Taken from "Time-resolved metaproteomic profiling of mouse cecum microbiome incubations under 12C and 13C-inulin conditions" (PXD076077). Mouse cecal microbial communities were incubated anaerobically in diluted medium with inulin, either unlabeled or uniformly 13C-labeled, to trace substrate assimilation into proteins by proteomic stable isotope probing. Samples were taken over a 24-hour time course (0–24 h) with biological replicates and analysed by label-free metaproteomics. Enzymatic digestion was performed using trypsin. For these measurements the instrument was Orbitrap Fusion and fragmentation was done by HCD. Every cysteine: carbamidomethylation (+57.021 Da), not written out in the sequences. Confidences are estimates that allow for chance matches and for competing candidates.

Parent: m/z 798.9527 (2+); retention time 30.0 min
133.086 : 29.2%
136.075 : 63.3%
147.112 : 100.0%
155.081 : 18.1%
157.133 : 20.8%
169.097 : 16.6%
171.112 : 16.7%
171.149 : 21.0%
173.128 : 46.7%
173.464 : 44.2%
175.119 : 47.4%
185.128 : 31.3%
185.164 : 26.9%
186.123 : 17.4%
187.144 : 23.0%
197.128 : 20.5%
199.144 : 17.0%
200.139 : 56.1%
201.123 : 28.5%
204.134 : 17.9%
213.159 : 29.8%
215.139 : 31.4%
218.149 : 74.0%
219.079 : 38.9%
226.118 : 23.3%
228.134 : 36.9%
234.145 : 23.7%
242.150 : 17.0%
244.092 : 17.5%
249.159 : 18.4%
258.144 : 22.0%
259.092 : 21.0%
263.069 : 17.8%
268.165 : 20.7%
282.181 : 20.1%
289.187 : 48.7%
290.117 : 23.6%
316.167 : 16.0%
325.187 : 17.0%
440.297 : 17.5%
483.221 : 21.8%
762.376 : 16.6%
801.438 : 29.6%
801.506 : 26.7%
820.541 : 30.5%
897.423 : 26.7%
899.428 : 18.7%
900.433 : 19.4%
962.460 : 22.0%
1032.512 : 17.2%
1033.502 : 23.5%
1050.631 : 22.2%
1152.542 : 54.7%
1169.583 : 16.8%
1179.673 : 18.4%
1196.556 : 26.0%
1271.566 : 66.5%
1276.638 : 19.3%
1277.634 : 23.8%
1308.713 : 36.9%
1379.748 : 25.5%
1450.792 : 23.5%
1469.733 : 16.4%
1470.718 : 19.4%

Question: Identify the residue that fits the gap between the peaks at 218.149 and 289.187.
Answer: Observed difference: 71.038. Matching residue: alanine (A). Residue mass: 71.037.

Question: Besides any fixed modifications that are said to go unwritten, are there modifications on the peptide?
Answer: Negative.

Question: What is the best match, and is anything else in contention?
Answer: AVIRPVALTEEEAAK (confidence 0.99)

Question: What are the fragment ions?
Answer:
mz,ion
147.112,y1
171.112,b2
200.139,y2-H2O
201.123,y2-NH3
218.149,y2
268.165,int. PVA
289.187,y3
440.297,b4
820.541,b8
1050.631,b10
1179.673,b11
1308.713,b12
1379.748,b13
1450.792,b14

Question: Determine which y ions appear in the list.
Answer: y1, y2 and y3.

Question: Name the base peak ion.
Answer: What appears at m/z 147.112 is y1, namely the last residue (K), charge 1+.

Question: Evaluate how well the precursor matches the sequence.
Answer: The theoretical value, m/z 798.9514, yields a relative error of +1.6 ppm.

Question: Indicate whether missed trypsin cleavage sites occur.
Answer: No, none.